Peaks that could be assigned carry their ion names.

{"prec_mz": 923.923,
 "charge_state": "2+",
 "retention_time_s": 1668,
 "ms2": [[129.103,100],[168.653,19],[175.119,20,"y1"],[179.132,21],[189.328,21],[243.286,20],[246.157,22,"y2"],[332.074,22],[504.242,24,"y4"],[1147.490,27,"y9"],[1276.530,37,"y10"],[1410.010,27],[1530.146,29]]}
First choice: KNSLQEQQEEEEEAR
Probability: 0.90
Other contenders: none
Modifications: none
Calculated mass: 1845.8341 Da
Backbone bonds with an ion: 5 of 14
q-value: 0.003
Organism: Homo sapiens
Precursor neutral mass: 1845.831 Da

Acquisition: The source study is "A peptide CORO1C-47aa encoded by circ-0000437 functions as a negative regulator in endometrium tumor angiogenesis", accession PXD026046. Origin (species): Homo sapiens. Proteins bound to the tagged peptide were pulled down from two endometrial cancer cell lines with anti-HA antibody and compared with IgG control pull-downs to find interaction partners. Experimental condition: strain: Ishikawa; material: cells; treatment: anti-HA immunoprecipitation. The peptides result from digestion with trypsin. Recorded with HCD fragmentation (instrument: LTQ Orbitrap Elite).